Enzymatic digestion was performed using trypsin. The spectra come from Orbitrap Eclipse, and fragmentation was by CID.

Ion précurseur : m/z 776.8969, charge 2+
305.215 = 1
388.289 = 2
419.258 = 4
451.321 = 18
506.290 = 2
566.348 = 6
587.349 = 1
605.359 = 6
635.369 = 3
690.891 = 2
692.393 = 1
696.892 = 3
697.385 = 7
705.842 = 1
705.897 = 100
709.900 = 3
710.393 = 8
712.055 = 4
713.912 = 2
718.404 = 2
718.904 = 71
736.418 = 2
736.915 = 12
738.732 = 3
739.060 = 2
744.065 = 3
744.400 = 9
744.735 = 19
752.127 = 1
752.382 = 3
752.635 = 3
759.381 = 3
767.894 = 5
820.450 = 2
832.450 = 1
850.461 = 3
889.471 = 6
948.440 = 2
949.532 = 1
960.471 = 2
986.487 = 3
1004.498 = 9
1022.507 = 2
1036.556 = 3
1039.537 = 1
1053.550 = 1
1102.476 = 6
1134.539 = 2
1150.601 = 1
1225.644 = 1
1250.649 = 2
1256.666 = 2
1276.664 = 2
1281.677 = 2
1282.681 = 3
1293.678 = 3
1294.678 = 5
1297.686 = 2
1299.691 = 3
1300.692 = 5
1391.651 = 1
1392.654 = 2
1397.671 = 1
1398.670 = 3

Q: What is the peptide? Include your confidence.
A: (+304.21)-NSVNTS(+79.97)DK(+304.21) (98%)

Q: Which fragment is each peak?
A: 451.32 (y(1)), 1004.50 (b(7)-98), 1102.48 (b(7)), 566.35 (y(2)), 605.36 (b(3)), 889.47 (b(6)-98), 767.89 (parent-18^2), 419.26 (b(1)), 635.37 (y(3)-98), 850.46 (y(5)-98), 1036.56 (y(7)-98), 820.45 (b(5)), 506.29 (b(2)), 736.42 (y(4)-98), 948.44 (y(5)), 1134.54 (y(7)), 305.22 (tag ion), 587.35 (b(3)-18), 949.53 (y(6)-98)

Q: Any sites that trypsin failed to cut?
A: No site was missed.

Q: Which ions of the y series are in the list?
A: y1, y2, y5 and y7.